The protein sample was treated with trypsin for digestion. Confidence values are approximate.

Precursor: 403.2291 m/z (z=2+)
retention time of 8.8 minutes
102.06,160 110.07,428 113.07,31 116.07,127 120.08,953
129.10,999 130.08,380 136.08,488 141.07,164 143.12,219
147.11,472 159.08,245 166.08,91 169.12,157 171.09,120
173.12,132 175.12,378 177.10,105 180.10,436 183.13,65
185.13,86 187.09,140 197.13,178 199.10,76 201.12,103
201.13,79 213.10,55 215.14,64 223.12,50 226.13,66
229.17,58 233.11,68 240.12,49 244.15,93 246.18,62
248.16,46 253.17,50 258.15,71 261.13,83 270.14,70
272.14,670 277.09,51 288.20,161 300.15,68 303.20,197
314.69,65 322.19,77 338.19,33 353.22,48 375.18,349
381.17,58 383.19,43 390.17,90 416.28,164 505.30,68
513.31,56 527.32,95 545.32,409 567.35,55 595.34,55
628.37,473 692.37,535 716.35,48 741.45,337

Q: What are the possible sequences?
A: LM(+15.99)ELGVK (confidence 0.99)

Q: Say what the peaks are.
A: y(1) (147.11); y(2) (246.18); y(3) (303.20); y(4) (416.28); y(5) (545.32); y(6) (692.37); b(2) (261.13); b(3) (390.17); y(5)-18 (527.32); y(6)-64 (628.37); b(2)-64 (197.13); b(6)-64 (595.34); imm(E) (102.06)